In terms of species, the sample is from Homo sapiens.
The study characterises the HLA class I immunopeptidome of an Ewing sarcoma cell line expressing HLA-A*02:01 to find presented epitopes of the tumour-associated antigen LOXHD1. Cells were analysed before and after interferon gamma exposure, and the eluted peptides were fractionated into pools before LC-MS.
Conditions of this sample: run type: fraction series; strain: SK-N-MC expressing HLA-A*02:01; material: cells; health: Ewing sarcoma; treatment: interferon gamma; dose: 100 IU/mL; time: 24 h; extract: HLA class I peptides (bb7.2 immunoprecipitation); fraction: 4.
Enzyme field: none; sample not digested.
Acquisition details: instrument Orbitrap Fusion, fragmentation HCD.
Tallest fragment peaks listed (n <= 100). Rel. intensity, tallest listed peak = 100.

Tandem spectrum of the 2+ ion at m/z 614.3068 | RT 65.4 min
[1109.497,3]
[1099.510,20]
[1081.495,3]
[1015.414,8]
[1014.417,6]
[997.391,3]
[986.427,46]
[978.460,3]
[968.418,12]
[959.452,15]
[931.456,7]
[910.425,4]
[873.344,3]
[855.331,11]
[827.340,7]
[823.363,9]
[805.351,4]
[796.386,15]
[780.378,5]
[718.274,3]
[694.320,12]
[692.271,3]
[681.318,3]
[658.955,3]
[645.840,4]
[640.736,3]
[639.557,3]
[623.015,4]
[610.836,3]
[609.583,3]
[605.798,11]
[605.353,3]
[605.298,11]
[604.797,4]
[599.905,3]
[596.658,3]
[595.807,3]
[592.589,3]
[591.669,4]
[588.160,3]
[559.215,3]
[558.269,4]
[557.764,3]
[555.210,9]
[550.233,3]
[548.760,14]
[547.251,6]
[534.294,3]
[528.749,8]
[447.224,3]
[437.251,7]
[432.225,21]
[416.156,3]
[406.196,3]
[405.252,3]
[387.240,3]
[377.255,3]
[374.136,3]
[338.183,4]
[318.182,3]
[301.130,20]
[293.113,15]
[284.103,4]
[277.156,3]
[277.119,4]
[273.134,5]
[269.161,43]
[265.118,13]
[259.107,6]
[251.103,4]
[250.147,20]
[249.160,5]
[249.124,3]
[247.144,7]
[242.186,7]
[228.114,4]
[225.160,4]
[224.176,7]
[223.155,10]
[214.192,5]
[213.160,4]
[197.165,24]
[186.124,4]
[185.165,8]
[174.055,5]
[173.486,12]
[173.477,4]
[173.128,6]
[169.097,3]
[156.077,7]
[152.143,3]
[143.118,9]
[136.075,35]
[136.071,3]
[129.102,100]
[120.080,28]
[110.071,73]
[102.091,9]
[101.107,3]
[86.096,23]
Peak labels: 269.161 (y2), 432.225 (y3), 547.251 (y4), 694.320 (y5), 823.363 (y6), 986.427 (y7), 1099.510 (y8), 242.186 (b2), 405.252 (b3), 534.294 (b4), 796.386 (b6), 959.452 (b7), 548.760 (b8 2+), 805.351 (y6-H2O), 968.418 (y7-H2O), 1081.495 (y8-H2O), 224.176 (b2-H2O), 225.160 (b2-NH3), 387.240 (b3-H2O), 101.107 (a1), 214.192 (a2), 377.255 (a3), 931.456 (a7), 605.298 (precursor-H2O 2+), 605.798 (precursor-NH3 2+), 249.124 (int EF-CO), 249.160 (int IY-CO), 259.107 (int EF-H2O), 265.118 (int YE-CO), 273.134 (int YH-CO), 277.119 (int EF), 277.156 (int IY), 293.113 (int YE), 301.130 (int YH), 406.196 (int IYE), 416.156 (int DYH), 555.210 (int YEFD), 86.096 (immonium L/I), 110.071 (immonium H), 120.080 (immonium F), 136.075 (immonium Y)
Peptide call: KIYEFDYHL [confident]
Precursor error: +1.5 ppm
Matched intensity: 57%
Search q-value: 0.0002
Source protein: DNA topoisomerase 3-alpha (TOP3A, Q13472)
Order taken from the database: none